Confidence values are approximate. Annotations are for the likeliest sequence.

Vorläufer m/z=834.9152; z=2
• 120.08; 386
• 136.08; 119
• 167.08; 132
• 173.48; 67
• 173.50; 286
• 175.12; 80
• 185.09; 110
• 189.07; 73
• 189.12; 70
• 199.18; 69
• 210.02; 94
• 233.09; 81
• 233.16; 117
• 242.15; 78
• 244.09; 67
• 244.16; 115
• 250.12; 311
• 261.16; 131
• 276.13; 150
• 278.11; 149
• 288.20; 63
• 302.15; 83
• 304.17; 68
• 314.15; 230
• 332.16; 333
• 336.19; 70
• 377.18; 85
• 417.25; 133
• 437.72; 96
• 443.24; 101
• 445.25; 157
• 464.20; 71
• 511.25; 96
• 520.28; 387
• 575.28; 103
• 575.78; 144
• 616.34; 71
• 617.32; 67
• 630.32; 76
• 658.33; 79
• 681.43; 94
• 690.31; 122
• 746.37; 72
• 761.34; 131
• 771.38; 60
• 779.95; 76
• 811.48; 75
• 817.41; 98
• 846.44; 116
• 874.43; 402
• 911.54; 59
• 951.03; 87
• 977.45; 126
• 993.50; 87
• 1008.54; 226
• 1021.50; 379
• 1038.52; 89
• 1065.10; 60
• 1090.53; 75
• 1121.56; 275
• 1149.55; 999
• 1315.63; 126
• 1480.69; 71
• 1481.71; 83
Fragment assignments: 1149.55 = b9, 874.43 = b7, 520.28 = y5, 120.08 = imm(F), 1021.50 = b8, 332.16 = internal PSF, 1121.56 = a9, 314.15 = internal PSF-H2O, 445.25 = internal PSFL, 575.78 = b9²⁺ 13C, 761.34 = b6, 1315.63 = b11-H2O, 690.31 = b5, 575.28 = b9²⁺, 511.25 = b8²⁺, 437.72 = b7²⁺, 993.50 = a8, 1481.71 = b12 13C, 658.33 = b11-H2O²⁺, 630.32 = y6-H2O, 1480.69 = b12, 464.20 = b3, 189.12 = y2, 336.19 = y3
Candidate: FRC(cam)PEAIFQPSFLG
P(correct): 0.50
Alternatives: FRC(cam)PEALFQPSFLG [0.50]
The I/L forms fit the peaks equally well.
Observed mass: 1667.816 Da

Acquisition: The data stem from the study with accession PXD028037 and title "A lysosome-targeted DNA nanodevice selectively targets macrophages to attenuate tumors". This one is from Mus musculus. The study asks why tumor-associated macrophages cross-present antigens poorly, linking this to hyperactive lysosomal cysteine protease activity, and tests a lysosome-targeted DNA nanodevice (E64-DNA) that inhibits these proteases in mouse tumor models. Proteomics compared whole-cell lysates of M1 and M2 bone marrow-derived macrophages and sorted M1-like and M2-like tumor-associated macrophages. The digestion used trypsin. The instrument was Orbitrap Fusion Lumos, and the fragmentation method was HCD.